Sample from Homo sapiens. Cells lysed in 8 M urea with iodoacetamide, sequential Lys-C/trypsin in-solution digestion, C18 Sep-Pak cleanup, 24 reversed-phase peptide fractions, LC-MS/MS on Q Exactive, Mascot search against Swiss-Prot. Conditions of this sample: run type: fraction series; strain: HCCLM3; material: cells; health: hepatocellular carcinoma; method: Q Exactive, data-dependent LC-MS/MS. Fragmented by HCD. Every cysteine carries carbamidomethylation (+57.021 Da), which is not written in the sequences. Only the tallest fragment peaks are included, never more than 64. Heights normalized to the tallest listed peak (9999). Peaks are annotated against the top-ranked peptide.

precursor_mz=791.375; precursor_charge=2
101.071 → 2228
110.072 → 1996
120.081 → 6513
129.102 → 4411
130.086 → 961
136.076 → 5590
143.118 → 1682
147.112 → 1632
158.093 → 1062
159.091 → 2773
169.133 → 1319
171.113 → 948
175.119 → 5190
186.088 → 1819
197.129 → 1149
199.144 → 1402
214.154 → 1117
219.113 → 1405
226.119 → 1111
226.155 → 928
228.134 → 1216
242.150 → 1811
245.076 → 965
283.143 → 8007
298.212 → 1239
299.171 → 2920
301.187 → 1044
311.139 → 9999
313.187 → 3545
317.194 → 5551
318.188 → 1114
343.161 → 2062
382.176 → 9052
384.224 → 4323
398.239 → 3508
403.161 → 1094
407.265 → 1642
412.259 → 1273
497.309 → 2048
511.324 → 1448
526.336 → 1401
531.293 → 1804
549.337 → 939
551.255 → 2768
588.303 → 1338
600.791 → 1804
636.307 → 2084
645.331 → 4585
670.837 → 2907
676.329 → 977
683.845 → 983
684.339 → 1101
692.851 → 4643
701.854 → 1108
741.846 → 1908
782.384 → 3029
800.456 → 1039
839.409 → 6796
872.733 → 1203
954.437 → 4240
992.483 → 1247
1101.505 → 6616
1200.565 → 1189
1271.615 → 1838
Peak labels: 175.12 y1 +R, 317.19 y3 +AA, 531.29 y5 +VD, 588.30 y6 +G, 645.33 y7 +G, 782.38 y8 +H, 839.41 y9 +G, 954.44 y10 +D, 1101.51 y11 +F, 551.26 y11²⁺, 1200.57 y12 +V, 600.79 y12²⁺, 1271.62 y13 +A, 636.31 y13²⁺, 311.14 b2 +YF, 382.18 b3 +A, 158.09 y1-NH3, 283.14 a2, 143.12 internal-AV-CO, 171.11 internal-AV, 219.11 internal-FA, 343.16 internal-GVDA, 110.07 Imm-H, 120.08 Imm-F, 136.08 Imm-Y
Putative peptide: YFAVFDGHGGVDAAR
Confidence: 99%
Intensity explained: 58%; Bonds covered: 11 of 14; Order not shown by the fragments: Y1-F2, V11-D12